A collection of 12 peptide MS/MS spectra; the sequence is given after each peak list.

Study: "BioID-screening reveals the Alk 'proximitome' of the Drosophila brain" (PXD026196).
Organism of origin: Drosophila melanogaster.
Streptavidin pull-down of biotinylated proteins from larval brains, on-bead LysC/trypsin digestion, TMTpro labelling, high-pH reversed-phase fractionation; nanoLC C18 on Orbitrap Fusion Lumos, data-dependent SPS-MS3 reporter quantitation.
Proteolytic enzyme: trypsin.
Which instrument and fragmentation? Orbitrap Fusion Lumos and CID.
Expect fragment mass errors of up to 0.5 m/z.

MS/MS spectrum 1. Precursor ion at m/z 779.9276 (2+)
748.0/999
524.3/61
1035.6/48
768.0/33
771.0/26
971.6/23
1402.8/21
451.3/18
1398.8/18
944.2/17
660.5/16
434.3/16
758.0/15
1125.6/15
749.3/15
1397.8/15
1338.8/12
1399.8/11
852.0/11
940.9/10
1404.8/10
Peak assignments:
ion	m/z
y4	524.3
b1 +(+304.21)-E	434.3
b3 +LL	660.5
b6 +LM(+15.99)D	1035.6
precursor-18(2+)	771.0
Best match: (+304.21)-ELLLM(+15.99)DTTFR, high, 90%
PTMs: a TMTpro tag on the N-terminus and oxidation on M5 | Measured neutral mass: 1557.841 Da

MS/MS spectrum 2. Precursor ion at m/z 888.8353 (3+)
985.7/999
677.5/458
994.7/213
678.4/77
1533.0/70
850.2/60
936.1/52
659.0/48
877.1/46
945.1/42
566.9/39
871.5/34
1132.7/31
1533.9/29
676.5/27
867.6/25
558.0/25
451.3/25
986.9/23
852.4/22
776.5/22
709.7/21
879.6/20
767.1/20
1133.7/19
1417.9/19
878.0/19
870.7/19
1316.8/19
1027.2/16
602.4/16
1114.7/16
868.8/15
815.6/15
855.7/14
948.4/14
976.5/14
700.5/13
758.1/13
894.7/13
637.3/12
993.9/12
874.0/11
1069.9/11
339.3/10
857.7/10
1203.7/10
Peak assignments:
ion	m/z
y1 +K(+304.21)	451.3
y3 +PE	677.5
y4 +V	776.5
y8	1132.7
y8(2+)	566.9
b8	1203.7
b9 +L	1316.8
b9(2+)	659.0
b10 +T	1417.9
b10(2+)	709.7
b11 +D	1533.0
b15(2+)	945.1
b16(2+) +V	994.7
b13-18(2+)	850.2
b15-18(2+)	936.1
b16-18(2+)	985.7
y3 M+1	678.4
y8 M+1	1133.7
b11 M+1	1533.9
Best match: (+304.21)-TLQSQLDLLTDPSATVPEK(+304.21), very high, 99%
PTMs: a TMTpro tag on the N-terminus and a TMTpro tag on K19 | Measured neutral mass: 2663.484 Da

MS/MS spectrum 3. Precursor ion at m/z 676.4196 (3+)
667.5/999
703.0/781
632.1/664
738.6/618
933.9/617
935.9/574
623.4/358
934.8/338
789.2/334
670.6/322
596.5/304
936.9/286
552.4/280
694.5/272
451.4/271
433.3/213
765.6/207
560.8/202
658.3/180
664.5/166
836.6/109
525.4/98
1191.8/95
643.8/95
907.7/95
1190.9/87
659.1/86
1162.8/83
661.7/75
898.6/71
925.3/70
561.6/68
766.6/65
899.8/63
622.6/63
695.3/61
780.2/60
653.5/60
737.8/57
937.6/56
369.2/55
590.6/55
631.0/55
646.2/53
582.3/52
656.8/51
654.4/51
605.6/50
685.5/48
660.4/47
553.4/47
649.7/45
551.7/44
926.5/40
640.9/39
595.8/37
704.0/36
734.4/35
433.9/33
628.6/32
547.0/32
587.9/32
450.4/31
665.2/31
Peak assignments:
ion	m/z
y1 +K(+304.21)	451.4
y2 +T	552.4
y3 +A	623.4
y4 +A	694.5
y5 +A	765.6
y6 +A	836.6
y7 +A	907.7
y10 +PSA	1162.8
b4(2+)	525.4
b6 +AA	1191.8
b6(2+)	596.5
b7(2+) +A	632.1
b8(2+) +A	667.5
b9(2+) +A	703.0
b10(2+) +A	738.6
b11(2+) +T	789.2
b2(2+) or y1-18	433.3
precursor-18(3+)	670.6
y2 M+1	553.4
y4 M+1	695.3
y5 M+1	766.6
Best match: (+304.21)-K(+304.21)QPSAAAAAATK(+304.21), very high, 99%
PTMs: a TMTpro tag on the N-terminus, a TMTpro tag on K1 and a TMTpro tag on K12 | Measured neutral mass: 2026.237 Da

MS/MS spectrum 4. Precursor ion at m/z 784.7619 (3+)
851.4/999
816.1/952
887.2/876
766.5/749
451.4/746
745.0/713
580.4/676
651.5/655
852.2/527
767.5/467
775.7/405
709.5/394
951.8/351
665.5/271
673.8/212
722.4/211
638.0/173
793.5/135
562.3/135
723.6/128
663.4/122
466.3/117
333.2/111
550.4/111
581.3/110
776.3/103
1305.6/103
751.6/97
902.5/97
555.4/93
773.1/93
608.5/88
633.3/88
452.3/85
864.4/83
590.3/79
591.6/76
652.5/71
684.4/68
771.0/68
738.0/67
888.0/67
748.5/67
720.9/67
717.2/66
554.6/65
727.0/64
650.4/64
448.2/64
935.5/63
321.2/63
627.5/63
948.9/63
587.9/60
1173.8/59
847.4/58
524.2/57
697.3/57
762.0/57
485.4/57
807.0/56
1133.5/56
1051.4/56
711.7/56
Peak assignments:
ion	m/z
y1 +K(+304.21)	451.4
y2 +E	580.4
y3 +A	651.5
y4 +A	722.4
y5 +A	793.5
y6 +A	864.4
y7 +A	935.5
b5	776.3
b6 +A	847.4
b12(2+)	673.8
b13(2+) +A	709.5
b14(2+) +A	745.0
b16(2+) +AA	816.1
b17(2+) +A	851.4
b18(2+) +A	887.2
b19(2+) +E	951.8
b16-18(2+)	807.0
a5	748.5
y1 M+1	452.3
y2 M+1	581.3
y3 M+1	652.5
y4 M+1	723.6
Best match: (+304.21)-AAEAEAQSAAAAAAAAAAEK(+304.21), very high, 99%
PTMs: a TMTpro tag on the N-terminus and a TMTpro tag on K20 | Measured neutral mass: 2351.264 Da

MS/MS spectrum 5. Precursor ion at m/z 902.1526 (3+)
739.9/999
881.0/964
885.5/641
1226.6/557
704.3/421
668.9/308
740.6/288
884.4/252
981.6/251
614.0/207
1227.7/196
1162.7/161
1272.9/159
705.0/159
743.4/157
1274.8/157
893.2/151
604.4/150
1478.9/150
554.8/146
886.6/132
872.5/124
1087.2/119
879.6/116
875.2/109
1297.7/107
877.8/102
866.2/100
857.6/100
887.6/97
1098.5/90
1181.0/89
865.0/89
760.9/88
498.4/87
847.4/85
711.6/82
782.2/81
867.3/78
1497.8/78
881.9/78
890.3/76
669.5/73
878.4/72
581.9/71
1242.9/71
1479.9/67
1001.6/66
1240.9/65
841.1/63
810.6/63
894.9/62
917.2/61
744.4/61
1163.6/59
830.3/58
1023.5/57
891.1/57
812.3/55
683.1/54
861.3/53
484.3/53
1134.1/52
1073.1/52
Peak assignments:
ion	m/z
y6	743.4
y7 +E	872.5
y8 +E	1001.6
y10 +PQ	1226.6
y10(2+)	614.0
y11 +A	1297.7
y13 +EA	1497.8
b3(2+) +(+304.21)-K(+304.21)EE	498.4
b4(2+) +I	554.8
b5(2+) +V	604.4
b6(2+) +E	668.9
b7(2+) +A	704.3
b8 +A	1478.9
b8(2+)	739.9
b11(2+) +PQE	917.2
b12(2+) +E	981.6
b14(2+) +PN	1087.2
y6 M+1	744.4
y10 M+1	1227.7
b8 M+1	1479.9
Best match: (+304.21)-K(+304.21)EEIVEAAPQEEPNPLM(+15.99)R, very high, 99%
PTMs: a TMTpro tag on the N-terminus, a TMTpro tag on K1 and oxidation on M17 | Measured neutral mass: 2703.436 Da

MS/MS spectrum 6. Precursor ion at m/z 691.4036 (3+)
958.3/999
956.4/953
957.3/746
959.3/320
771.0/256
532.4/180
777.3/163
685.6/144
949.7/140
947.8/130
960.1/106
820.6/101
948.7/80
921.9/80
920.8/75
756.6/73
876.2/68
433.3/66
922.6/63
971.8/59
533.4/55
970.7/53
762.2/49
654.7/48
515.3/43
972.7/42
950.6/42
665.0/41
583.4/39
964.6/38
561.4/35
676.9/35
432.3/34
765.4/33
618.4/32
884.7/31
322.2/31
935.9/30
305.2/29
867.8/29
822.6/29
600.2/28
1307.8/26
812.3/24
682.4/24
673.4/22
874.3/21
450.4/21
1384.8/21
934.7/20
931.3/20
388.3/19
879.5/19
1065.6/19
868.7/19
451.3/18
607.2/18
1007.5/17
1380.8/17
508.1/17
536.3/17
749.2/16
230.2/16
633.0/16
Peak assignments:
ion	m/z
y2 +FR	322.2
y4 +PI	532.4
y5 +K(+304.21)	964.6
y6 +T	1065.6
y9 +GGQ	1307.8
y9(2+)	654.7
y11(2+) +GF	756.6
y12(2+) +Q	820.6
b1 +(+304.21)-Q	433.3
b2 +Q	561.4
b3 +G	618.4
b4 +F	765.4
b5 +G	822.6
b6 +G	879.5
b7 +Q	1007.5
b9(2+) +TK(+304.21)	771.0
b11(2+) +PI	876.2
b12(2+) +F	949.7
y2-17	305.2
y4-17	515.3
y5-17	947.8
precursor-18(3+)	685.6
y5-17 M+1	948.7
Best match: (+304.21)-QQGFGGQTK(+304.21)PIFR, very high, 99%
PTMs: a TMTpro tag on the N-terminus and a TMTpro tag on K9 | Measured neutral mass: 2071.189 Da

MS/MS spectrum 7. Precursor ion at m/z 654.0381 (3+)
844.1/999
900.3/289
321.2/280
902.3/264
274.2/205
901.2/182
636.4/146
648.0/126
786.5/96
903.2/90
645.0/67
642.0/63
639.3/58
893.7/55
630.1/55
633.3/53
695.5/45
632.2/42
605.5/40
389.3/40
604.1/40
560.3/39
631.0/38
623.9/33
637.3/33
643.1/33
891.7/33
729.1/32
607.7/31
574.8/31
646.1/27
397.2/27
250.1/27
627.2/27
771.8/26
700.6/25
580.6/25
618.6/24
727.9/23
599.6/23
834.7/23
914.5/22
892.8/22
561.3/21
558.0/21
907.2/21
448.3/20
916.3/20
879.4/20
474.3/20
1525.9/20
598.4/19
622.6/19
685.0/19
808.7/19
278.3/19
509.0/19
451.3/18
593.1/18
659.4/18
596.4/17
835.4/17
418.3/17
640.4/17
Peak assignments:
ion	m/z
y2 +VR	274.2
y3 +D	389.3
y10(2+)	771.8
b3 +(+304.21)-LYN	695.5
b5(2+) +LS	448.3
b7(2+) +K(+304.21)E	729.1
b8(2+) +D	786.5
b9(2+) +D	844.1
b10(2+) +V	893.7
precursor-18(3+)	648.0
Best match: (+304.21)-LYNLSK(+304.21)EDDVR, high, 95%
PTMs: a TMTpro tag on the N-terminus and a TMTpro tag on K6 | Measured neutral mass: 1959.092 Da

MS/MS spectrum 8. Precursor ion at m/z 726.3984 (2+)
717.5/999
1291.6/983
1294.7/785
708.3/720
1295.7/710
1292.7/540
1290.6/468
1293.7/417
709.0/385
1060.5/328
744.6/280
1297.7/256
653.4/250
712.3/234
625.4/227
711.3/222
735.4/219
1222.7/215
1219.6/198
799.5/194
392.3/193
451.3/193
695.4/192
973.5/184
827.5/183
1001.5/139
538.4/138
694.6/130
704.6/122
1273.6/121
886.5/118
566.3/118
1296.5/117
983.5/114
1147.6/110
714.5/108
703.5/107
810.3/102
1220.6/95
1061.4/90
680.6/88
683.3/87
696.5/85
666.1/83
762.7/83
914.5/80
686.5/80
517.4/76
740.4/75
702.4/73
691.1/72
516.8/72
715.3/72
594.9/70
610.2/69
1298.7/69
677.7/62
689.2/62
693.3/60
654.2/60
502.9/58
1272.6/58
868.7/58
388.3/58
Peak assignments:
ion	m/z
y2 +SK(+304.21)	538.4
y3 +S	625.4
y5 +SS	799.5
y6 +S	886.5
y7 +S	973.5
y8 +S	1060.5
b1 +(+304.21)-S	392.3
b3 +SS	566.3
b4 +S	653.4
b5 +S	740.4
b6 +S	827.5
b7 +S	914.5
b8 +S	1001.5
y4-17	695.4
b8-18	983.5
y1 or a2	451.3
y4 or a5	712.3
precursor-18(2+)	717.5
b4 M+1	654.2
y4-17 M+1	696.5
y8 M+1	1061.4
Best match: (+304.21)-SSSSSSSSK(+304.21), very high, 98%
PTMs: a TMTpro tag on the N-terminus and a TMTpro tag on K9 | Measured neutral mass: 1450.782 Da

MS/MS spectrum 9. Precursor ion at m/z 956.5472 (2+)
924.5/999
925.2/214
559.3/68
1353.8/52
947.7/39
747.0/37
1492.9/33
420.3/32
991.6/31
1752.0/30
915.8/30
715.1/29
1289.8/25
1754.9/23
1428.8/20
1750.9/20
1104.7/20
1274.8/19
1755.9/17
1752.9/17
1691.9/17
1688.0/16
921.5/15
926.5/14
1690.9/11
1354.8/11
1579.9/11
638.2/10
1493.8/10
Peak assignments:
ion	m/z
y5	559.3
y6 +K(+304.21)	991.6
y7 +L	1104.7
y9 +GL	1274.8
y11 +M(+15.99)A	1492.9
y11(2+)	747.0
b1 +(+304.21)-D	420.3
b6	921.5
b7 +K(+304.21)	1353.8
b9 +PE	1579.9
precursor-18(2+)	947.7
b7 M+1	1354.8
y11 M+1	1493.8
Best match: (+304.21)-DM(+15.99)AGLLK(+304.21)PESAR, high, 90%
PTMs: a TMTpro tag on the N-terminus, oxidation on M2 and a TMTpro tag on K7 | Measured neutral mass: 1911.080 Da

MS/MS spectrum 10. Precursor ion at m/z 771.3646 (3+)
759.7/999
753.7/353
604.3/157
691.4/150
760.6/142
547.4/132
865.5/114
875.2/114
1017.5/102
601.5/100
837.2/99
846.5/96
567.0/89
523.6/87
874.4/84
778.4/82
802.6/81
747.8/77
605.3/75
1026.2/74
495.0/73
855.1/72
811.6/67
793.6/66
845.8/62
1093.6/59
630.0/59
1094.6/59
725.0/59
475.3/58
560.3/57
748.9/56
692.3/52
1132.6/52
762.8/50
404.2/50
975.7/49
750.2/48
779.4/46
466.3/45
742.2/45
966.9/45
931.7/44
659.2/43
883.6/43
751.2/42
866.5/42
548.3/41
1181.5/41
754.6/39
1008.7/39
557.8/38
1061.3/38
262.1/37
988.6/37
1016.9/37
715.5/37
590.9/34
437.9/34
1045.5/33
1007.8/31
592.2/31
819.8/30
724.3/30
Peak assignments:
ion	m/z
y2 +SR	262.1
y5 +PST	547.4
y6 +G	604.3
y8 +SS	778.4
y9 +S	865.5
y12 +GGN	1093.6
y13(2+) +S	590.9
b1 +(+304.21)-V	404.2
b2 +A	475.3
b9	874.4
b10 +G	931.7
b11 +G	988.6
b12 +G	1045.5
b12(2+)	523.6
b13 +S	1132.6
b13(2+)	567.0
b20(2+)	855.1
b21(2+) +G	883.6
b24(2+) +PST	1026.2
b14-18(2+)	601.5
b19-18(2+)	802.6
y7 or y16(2+)	691.4
y5 M+1	548.3
y6 M+1	605.3
y8 M+1	779.4
y9 M+1	866.5
Best match: (+304.21)-VAGGGGGGGGGGSSGGNSSSGPSTSR, very high, 99%
PTMs: a TMTpro tag on the N-terminus | Measured neutral mass: 2311.072 Da

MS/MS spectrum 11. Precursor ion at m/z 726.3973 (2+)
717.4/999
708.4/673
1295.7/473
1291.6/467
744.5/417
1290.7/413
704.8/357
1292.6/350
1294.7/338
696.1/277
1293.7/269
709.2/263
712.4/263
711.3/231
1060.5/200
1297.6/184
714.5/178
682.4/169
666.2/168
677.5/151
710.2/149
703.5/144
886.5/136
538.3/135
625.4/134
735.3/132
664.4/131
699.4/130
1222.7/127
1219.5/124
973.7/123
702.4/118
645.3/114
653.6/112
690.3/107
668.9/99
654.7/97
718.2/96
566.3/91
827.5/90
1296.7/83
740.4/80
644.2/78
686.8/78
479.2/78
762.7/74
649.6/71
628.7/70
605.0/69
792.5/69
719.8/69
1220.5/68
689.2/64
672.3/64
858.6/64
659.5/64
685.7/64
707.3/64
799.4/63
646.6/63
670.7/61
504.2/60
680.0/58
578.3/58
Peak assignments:
ion	m/z
y3 +SSK(+304.21)	625.4
y4 +S	712.4
y6 +SS	886.5
y8 +SS	1060.5
b2 +(+304.21)-SS	479.2
b3 +S	566.3
b5 +SS	740.4
b6 +S	827.5
y2 or a3	538.3
precursor-18(2+)	717.4
Best match: (+304.21)-SSSSSSSSK(+304.21), high, 90%
PTMs: a TMTpro tag on the N-terminus and a TMTpro tag on K9 | Measured neutral mass: 1450.780 Da

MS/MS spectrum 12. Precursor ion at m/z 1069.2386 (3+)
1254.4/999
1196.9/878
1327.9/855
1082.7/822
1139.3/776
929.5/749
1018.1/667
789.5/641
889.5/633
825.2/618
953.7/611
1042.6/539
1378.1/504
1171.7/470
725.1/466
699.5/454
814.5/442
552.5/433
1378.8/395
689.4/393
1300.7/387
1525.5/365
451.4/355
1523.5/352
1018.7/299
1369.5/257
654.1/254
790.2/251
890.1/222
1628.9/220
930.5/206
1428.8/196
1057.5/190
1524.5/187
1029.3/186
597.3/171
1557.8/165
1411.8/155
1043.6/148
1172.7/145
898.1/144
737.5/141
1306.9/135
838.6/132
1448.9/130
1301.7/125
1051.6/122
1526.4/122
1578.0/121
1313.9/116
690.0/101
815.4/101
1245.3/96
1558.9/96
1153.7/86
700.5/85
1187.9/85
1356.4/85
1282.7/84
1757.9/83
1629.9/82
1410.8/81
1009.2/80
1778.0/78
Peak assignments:
ion	m/z
y1 +K(+304.21)	451.4
y2 +T	552.5
y3 +F	699.5
y4 +D	814.5
y5 +D	929.5
y6 +L	1042.6
y7 +E	1171.7
y8 +E	1300.7
y9 +Q	1428.8
y10 +E	1557.8
y11 +A	1628.9
y12 +E	1757.9
b1 +(+304.21)-K(+304.21)	737.5
b2 +T	838.6
b5(2+) +PEE	597.3
b6 +L	1306.9
b6(2+)	654.1
b7(2+) +A	689.4
b8 +A	1448.9
b8(2+)	725.1
b9 +E	1578.0
b9(2+)	789.5
b10(2+) +A	825.2
b11 +E	1778.0
b11(2+)	889.5
b12(2+) +Q	953.7
b13(2+) +E	1018.1
b14(2+) +E	1082.7
b15(2+) +L	1139.3
b16(2+) +D	1196.9
b17(2+) +D	1254.4
b18(2+) +F	1327.9
y7-18	1153.7
y8-18	1282.7
y9-18	1410.8
y9-17	1411.8
b13-18(2+)	1009.2
b16-18(2+)	1187.9
b17-18(2+)	1245.3
b19-18(2+)	1369.5
b19(2+) or b7	1378.1
y3 M+1	700.5
y4 M+1	815.4
y5 M+1	930.5
y6 M+1	1043.6
y7 M+1	1172.7
y8 M+1	1301.7
y10 M+1	1558.9
y11 M+1	1629.9
Best match: (+304.21)-K(+304.21)TPEELAAEAEQEELDDFTK(+304.21), very high, 99%
PTMs: a TMTpro tag on the N-terminus, a TMTpro tag on K1 and a TMTpro tag on K20 | Measured neutral mass: 3204.694 Da